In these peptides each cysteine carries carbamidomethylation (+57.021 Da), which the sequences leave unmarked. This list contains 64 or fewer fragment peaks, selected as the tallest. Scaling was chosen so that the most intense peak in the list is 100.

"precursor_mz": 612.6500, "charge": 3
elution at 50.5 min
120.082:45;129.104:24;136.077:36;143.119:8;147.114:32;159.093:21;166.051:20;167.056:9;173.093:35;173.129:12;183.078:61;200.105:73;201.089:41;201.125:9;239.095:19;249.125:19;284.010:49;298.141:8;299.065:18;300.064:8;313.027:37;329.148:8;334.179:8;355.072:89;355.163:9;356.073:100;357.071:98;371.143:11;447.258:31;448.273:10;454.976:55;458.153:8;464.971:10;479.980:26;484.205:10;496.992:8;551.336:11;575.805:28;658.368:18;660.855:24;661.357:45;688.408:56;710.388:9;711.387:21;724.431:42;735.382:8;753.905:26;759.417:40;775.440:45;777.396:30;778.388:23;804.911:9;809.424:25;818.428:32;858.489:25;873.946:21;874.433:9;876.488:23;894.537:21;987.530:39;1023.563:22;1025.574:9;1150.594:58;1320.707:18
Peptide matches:
- AQESVGIYEVTHQFVK at M+1 (0.90)
Explained intensity: 39%
Bonds covered: 10 of 15
Source protein: CXXC motif containing zinc binding protein (CZIB, Q9NWV4)
Residues: 144-159
Protein's organism: Homo sapiens
Residues whose order the peaks leave open: A1-Q2, G6-I7, H12-V15
Annotated peaks: 147.114 -> y1 +K, 658.368 -> y5, 759.417 -> y6 +T, 858.489 -> y7 +V, 987.530 -> y8 +E, 1150.594 -> y9 +Y, 575.805 -> y9^2, 1320.707 -> y11 +GI, 660.855 -> y11^2, 710.388 -> y12^2 +V, 753.905 -> y13^2 +S, 818.428 -> y14^2 +E, 200.105 -> b2 +AQ, 329.148 -> b3 +E, 129.104 -> y1-18, 809.424 -> y14-18^2, 873.946 -> y15-17^2, 183.078 -> b2-17, 334.179 -> internal GIY, 120.082 -> imm(F), 136.077 -> imm(Y), 661.357 -> y11^2 13C

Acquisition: Taxon: Homo sapiens. The proteins underwent trypsin digestion. Peptides were fragmented with HCD.